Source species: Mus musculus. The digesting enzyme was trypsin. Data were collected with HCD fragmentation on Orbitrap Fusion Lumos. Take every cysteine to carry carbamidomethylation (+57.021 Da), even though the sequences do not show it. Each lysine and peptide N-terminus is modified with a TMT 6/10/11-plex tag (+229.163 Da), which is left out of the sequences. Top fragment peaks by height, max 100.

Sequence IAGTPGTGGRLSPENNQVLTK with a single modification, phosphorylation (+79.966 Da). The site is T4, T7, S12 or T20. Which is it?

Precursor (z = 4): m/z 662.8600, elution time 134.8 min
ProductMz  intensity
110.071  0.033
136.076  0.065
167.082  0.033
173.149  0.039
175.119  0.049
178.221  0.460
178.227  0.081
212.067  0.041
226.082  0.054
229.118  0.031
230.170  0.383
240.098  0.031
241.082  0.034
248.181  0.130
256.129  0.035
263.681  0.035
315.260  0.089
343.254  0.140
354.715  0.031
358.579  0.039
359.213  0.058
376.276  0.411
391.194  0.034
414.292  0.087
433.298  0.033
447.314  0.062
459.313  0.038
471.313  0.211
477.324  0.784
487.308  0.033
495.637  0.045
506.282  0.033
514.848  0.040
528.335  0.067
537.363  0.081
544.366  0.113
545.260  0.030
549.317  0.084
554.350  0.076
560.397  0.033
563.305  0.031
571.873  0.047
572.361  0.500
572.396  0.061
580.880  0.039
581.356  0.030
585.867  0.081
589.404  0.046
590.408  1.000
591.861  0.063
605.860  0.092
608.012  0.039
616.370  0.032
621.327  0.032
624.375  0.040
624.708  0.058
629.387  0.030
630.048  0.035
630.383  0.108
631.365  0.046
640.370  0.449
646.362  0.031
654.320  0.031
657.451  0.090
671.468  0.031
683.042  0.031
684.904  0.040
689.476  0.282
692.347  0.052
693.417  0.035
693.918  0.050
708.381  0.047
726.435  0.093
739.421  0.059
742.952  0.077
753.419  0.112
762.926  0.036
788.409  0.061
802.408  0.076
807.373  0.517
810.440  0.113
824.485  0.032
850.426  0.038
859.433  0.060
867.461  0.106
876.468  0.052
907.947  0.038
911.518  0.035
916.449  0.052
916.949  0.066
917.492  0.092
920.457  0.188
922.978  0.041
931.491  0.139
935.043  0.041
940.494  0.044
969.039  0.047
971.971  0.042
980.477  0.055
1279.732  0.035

What is seen for b10++ at 549.317 and b11++ at 605.860 fits S12 and does not fit T7. The observation of b4 at 572.361, b11++ at 605.860 and b6 at 726.435 is consistent with S12 and inconsistent with T4. Fits S12, not T20: y2 at 477.324, y3 at 590.408 and y4 at 689.476. The modification is placed on S12, which gives IAGTPGTGGRLS[Phospho]PENNQVLTK.

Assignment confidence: 0.99
Ion assignments:
cleaved tag: 230.170
GTP internal: 256.129
a1: 315.260
b1: 343.254
y1: 376.276
b2: 414.292
y2-H2O: 459.313
b3: 471.313
y2: 477.324
a4: 544.366
b10++: 549.317
b4-H2O: 554.350
b4: 572.361
y3-H2O: 572.396
y3: 590.408
b11++: 605.860
b12-H3PO4++: 640.370
y4-H2O: 671.468
y4: 689.476
b6: 726.435
b14-H3PO4++: 753.419
b14++: 802.408
b15-H3PO4++: 810.440
b15-H2O++: 850.426
b15++: 859.433
b16-H3PO4++: 867.461
b16++: 916.449
b16++ M+1: 916.949
b17-H3PO4++: 931.491
b17-NH3++: 971.971
b17++: 980.477
b12-H3PO4: 1279.732